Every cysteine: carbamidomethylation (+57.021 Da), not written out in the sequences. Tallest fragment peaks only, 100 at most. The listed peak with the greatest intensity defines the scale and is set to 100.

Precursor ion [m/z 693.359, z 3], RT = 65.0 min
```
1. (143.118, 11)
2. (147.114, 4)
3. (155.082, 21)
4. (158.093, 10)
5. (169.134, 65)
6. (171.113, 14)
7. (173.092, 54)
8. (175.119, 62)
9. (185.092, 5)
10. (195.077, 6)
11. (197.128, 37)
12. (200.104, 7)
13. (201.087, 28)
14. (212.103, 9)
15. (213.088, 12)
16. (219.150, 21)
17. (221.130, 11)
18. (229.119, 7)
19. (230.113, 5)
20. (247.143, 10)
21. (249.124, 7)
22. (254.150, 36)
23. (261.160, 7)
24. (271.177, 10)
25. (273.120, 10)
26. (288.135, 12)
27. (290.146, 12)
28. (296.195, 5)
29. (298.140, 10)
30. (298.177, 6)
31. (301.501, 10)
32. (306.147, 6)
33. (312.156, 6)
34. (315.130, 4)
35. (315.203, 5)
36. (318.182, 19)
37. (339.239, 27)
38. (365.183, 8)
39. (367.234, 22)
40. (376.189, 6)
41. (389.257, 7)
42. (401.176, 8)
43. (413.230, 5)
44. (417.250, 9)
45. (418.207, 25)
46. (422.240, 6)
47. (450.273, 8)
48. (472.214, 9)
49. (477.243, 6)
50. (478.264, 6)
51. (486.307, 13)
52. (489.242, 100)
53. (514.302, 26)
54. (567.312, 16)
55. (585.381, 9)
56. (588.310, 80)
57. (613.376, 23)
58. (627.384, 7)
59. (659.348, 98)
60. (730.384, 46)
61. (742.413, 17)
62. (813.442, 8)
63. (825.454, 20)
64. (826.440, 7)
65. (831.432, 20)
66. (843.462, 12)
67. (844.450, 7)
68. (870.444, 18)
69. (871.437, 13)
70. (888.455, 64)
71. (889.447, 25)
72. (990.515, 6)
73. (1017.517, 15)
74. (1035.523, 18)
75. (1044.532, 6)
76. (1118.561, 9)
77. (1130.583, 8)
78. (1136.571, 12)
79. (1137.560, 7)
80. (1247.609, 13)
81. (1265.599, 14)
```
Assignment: AEPVGLFVETFGTAAVAQDR, almost certain, 99%
Matched intensity: 74% | Taxon: Streptomyces peucetius | Neutral mass: 2077.055 Da
Peak annotations: 143.118 GL-CO internal | 158.093 y1-NH3 | 169.134 PV-CO internal | 171.113 GL internal | 173.092 a2 | 175.119 y1 | 197.128 PV internal | 200.104 AQ internal | 201.087 b2 | 212.103 GTA-H2O internal | 219.150 FV-CO internal | 221.130 TF-CO internal | 229.119 VE internal | 230.113 GTA internal | 247.143 FV internal | 249.124 TF internal | 254.150 PVG internal | 261.160 LF internal | 273.120 y2-NH3 | 288.135 TFG-H2O internal | 290.146 y2 | 298.140 b3 | 306.147 TFG internal | 315.130 AQD internal | 318.182 GLF internal | 367.234 PVGL internal | 376.189 FVE internal | 401.176 y3-NH3 | 417.250 VGLF internal | 418.207 y3 | 472.214 y4-NH3 | 489.242 y4 | 514.302 PVGLF internal | 567.312 b6 | 588.310 y5 | 659.348 y6 | 730.384 y7 | 831.432 y8 | 870.444 y9-H2O | 888.455 y9 | 1017.517 y10-H2O | 1035.523 y10 | 1118.561 y11-H2O | 1136.571 y11

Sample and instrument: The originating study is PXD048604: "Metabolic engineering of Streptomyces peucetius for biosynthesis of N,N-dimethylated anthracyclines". The analysed material came from Streptomyces peucetius subsp. caesius. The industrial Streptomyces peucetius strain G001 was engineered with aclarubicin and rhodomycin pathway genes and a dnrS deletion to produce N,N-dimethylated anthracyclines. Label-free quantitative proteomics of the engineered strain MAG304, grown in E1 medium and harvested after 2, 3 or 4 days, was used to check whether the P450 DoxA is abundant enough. Proteins were proteolysed with trypsin. Peptides were fragmented with HCD and the spectra were recorded on Q Exactive HF.